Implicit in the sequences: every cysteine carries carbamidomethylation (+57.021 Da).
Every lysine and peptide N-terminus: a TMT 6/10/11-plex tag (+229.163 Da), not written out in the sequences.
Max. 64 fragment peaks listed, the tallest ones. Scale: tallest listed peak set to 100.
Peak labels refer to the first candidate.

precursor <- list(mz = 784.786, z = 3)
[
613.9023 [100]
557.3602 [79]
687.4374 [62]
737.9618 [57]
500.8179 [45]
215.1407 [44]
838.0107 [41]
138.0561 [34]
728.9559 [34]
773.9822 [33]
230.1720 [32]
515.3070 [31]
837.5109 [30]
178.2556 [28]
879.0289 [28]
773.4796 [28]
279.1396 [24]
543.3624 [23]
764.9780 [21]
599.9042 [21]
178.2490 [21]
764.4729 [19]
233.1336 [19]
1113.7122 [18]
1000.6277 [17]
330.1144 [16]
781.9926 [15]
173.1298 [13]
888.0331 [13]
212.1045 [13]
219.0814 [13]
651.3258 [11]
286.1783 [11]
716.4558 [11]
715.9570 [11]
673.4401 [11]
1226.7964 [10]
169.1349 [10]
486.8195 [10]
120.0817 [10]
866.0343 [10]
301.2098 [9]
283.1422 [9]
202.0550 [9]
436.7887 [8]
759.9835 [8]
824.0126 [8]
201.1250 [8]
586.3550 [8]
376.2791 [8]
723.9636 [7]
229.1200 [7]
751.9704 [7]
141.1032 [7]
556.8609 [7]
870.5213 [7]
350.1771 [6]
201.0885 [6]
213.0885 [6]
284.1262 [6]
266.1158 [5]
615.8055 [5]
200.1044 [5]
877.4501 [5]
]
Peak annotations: 279.1396: y2 +M[Oxidation]I, 350.1771: y3 +A, 301.2098: b1 +A, 515.3070: b3 +VD, 436.7887: b4 2+ +K, 1000.6277: b5 +Q, 500.8179: b5 2+, 1113.7122: b6 +L, 557.3602: b6 2+, 1226.7964: b7 +I, 613.9023: b7 2+, 687.4374: b8 2+ +F, 737.9618: b9 2+ +T, 773.4796: b10 2+ +A, 837.5109: b11 2+ +Q, 888.0331: b12 2+ +T, 215.1407: y2-CH4SO, 286.1783: y3-CH4SO, 728.9559: b9-H2O 2+, 764.4729: b10-H2O 2+, 879.0289: b12-H2O 2+, 173.1298: int TV-CO, 200.1044: int AQ, 201.0885: int EA, 201.1250: int TV, 219.0814: int AM[Oxidation], 229.1200: int VE, 120.0817: imm(F), 230.1720: whole tag, 764.9780: b10-H2O 2+ 13C, 773.9822: b10 2+ 13C, 838.0107: b11 2+ 13C
Sequences that fit:
1. AVDKQLIFTAQTVEAM[Oxidation]I [99%]
Mods: oxidation on M16
Molecular formula: C100[13C]8H180N22[15N]2O31S
Monoisotopic mass: 2351.3176 Da
Bonds covered: 13 of 16
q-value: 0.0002
Protein match: Pyridoxamine 5'-phosphate oxidase-related FMN-binding (Dhaf_0013, B8FXX7)
Protein's organism: Desulfitobacterium hafniense

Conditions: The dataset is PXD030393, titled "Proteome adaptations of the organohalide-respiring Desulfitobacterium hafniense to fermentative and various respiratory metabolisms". Origin (species): Desulfitobacterium hafniense DCB-2. Recorded for this sample: strain: DCB-2; material: cells; extract: OFF-Gel peptide fraction; fraction: 02. Proteins were cut into peptides with trypsin. Note that the data were acquired on Orbitrap Fusion Lumos with HCD fragmentation.